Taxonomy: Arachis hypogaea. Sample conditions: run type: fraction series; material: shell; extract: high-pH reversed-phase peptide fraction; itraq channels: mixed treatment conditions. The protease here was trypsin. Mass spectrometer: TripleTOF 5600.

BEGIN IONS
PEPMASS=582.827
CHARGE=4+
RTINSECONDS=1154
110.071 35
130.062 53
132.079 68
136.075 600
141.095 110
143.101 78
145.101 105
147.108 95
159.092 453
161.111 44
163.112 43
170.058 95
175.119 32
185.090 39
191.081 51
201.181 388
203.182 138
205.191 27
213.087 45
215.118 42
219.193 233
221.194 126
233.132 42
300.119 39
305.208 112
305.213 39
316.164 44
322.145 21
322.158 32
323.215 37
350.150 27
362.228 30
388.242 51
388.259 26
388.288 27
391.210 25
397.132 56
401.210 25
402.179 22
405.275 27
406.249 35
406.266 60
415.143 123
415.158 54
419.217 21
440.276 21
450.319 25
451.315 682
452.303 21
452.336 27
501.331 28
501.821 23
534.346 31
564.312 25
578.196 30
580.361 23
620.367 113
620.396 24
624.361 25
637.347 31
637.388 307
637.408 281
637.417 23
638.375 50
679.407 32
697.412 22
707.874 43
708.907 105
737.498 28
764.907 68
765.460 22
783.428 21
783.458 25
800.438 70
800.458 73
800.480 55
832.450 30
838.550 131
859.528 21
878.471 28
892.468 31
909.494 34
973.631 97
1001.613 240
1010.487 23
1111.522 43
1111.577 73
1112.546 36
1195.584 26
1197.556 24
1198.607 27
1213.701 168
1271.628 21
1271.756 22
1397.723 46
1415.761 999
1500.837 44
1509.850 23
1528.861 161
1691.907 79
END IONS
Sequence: [iTRAQ8plex]-TK[iTRAQ8plex]YPDSDIYWK[iTRAQ8plex] [0.99]
Share of listed intensity explained: 52%; Backbone bonds with an ion: 8 of 10; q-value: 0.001; Neutral mass: 2327.279 Da; Residues the ladder does not order: P4-D5, S6-D7
Ion assignments: 1415.761 b7 | 451.315 y1 | 136.075 imm. Y | 159.092 imm. W | 637.388 y2 | 1001.613 b3 | 1213.701 b5 | 1528.861 b8 | 838.550 b2 | 415.143 PDSD internal | 620.367 y2-17 | 973.631 a3 | 1691.907 b9 | 800.458 y3 | 406.266 b1 | 213.087 PD internal | 305.213 tag ion | 185.090 PD-28 internal | 300.119 PDS internal | 350.150 YW internal | 783.428 y3-17